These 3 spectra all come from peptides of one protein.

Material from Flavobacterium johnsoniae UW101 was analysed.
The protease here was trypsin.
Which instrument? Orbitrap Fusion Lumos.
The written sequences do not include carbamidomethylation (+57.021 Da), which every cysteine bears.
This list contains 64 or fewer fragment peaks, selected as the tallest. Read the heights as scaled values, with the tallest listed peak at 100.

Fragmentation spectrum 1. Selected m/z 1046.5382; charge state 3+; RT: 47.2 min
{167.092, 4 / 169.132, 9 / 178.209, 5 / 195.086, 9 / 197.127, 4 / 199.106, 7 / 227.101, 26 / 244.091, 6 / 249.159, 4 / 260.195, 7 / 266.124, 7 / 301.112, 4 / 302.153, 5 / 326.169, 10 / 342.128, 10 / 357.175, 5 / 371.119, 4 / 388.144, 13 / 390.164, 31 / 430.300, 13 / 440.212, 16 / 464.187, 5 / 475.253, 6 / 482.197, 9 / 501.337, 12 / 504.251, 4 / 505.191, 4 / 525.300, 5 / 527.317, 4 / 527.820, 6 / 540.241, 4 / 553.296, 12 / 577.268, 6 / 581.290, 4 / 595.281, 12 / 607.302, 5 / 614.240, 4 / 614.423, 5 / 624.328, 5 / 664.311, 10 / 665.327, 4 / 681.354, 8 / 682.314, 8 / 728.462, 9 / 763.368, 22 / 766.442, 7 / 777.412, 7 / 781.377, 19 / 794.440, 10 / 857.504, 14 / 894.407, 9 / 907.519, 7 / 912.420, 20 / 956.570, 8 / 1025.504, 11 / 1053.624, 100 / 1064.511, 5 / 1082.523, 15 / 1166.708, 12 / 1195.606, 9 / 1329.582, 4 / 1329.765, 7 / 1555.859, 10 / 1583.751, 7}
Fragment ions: a2 167.092, PV-CO internal 169.132, b2 195.086, PV internal 197.127, PE-CO internal 199.106, PE internal 227.101, QD internal 244.091, y2 260.195, b3 266.124, GQD internal 301.112, MLG internal 302.153, PVE internal 326.169, DPE internal 342.128, ENI internal 357.175, SGQD internal 388.144, PEY internal 390.164, y4 430.300, PVEN internal 440.212, b5-H2O 464.187, b5 482.197, y5 501.337, b10-H2O 2+ 504.251, DPEY internal 505.191, y10 2+ 527.317, PVENI internal 553.296, b6-H2O 577.268, b6 595.281, y6 614.423, PVENIA internal 624.328, b7 682.314, y7 728.462, b8-H2O 763.368, b8 781.377, y8 857.504, b9-H2O 894.407, b9 912.420, y9 956.570, b10 1025.504, y10 1053.624, b11-H2O 1064.511, b11 1082.523, y11 1166.708, b12 1195.606, y12 1329.765, y14 1555.859
Candidate: GHATDLSVMLGLSGQDPEYIPVENIAGIIK (prob. 0.99)

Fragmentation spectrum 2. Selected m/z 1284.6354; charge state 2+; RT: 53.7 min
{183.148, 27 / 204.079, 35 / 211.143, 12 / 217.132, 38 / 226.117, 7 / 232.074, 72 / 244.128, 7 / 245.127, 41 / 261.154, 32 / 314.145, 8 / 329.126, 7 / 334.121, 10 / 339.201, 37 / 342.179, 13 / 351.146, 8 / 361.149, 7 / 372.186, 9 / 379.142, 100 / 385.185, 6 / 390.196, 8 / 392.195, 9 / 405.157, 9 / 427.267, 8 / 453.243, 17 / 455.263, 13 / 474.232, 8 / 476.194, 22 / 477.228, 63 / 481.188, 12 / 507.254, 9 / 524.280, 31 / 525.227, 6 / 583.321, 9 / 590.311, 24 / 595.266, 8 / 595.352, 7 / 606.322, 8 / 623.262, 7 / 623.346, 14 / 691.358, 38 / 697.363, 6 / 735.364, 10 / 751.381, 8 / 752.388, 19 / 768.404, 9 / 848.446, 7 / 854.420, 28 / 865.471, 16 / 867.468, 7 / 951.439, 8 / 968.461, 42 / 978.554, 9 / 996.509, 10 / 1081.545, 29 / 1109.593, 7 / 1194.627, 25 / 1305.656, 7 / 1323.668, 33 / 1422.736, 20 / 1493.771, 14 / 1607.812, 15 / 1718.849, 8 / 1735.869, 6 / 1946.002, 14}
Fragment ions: PI-CO internal 183.148, a2 204.079, PI internal 211.143, FP-CO internal 217.132, b2 232.074, y2-NH3 244.128, FP internal 245.127, y2 261.154, QNA internal 314.145, PIQ internal 339.201, PFP internal 342.179, a3 351.146, y3-H2O 372.186, b3 379.142, y3 390.196, FPF internal 392.195, PIQN internal 453.243, PFPI internal 455.263, b4 476.194, y4 477.228, PIQNA internal 524.280, PFPIQ internal 583.321, y5 590.311, a5 595.266, b5 623.262, PIQNAV internal 623.346, y6 691.358, PFPIQN internal 697.363, y7 854.420, y8-NH3 951.439, y8 968.461, y9 1081.545, y10 1194.627, y11-H2O 1305.656, y11 1323.668, y12 1422.736, y13 1493.771, y14 1607.812, y15-NH3 1718.849, y15 1735.869, y17 1946.002
Candidate: CAFPFPIQNAVELLNYTISENK (prob. 0.99)

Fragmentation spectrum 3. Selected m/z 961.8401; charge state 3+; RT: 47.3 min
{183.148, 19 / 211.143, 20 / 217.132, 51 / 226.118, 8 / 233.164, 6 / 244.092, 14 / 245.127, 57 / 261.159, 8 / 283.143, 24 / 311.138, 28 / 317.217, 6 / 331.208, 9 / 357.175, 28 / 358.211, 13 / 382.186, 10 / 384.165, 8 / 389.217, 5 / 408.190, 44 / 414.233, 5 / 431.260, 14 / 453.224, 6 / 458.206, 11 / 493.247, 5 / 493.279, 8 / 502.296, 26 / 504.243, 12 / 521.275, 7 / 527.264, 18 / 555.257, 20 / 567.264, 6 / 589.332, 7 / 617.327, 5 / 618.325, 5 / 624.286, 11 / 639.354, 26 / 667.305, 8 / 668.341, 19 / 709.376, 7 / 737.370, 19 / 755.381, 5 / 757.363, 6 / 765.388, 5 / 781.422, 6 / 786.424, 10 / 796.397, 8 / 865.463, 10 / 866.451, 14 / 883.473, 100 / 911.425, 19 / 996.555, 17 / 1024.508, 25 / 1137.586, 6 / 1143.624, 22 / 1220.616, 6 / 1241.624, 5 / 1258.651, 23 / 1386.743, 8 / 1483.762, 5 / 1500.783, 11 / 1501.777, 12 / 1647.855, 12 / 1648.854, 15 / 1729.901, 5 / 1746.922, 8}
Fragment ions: a2 183.148, b2 211.143, PF-CO internal 217.132, FL-CO internal 233.164, QD internal 244.092, PF internal 245.127, FL internal 261.159, FY-CO internal 283.143, FY internal 311.138, y3 317.217, LQD internal 357.175, b3 358.211, PFH internal 382.186, FLQ internal 389.217, PFY internal 408.190, y4-NH3 414.233, y4 431.260, PFHA internal 453.224, FYF internal 458.206, a4 493.279, y5 502.296, FLQD internal 504.243, b4 521.275, PFYF internal 555.257, PFHAN internal 567.264, PFHANG internal 624.286, y6 639.354, b5 668.341, b6 781.422, y7 786.424, PFYFLQ internal 796.397, y8-NH3 866.451, y8 883.473, y9 996.555, b8 1024.508, b9 1137.586, y10 1143.624, y11-NH3 1241.624, y11 1258.651, y12 1386.743, y13-NH3 1483.762, y13 1500.783, y13 M+1 1501.777, y14 1647.855, y14 M+1 1648.854, y15-NH3 1729.901, y15 1746.922
Candidate: IPFYFLQDIVFNKDFLPFHANGLK (prob. 0.99)

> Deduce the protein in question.
L-serine dehydratase (Fjoh_4709, A5FAQ3).

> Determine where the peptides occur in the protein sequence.
GHATDLSVMLGLSGQDPEYIPVENIAGIIK (62-91), IPFYFLQDIVFNKDFLPFHANGLK (107-130), CAFPFPIQNAVELLNYTISENK (169-190).

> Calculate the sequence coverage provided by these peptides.
They cover 76 of 475 residues (16%).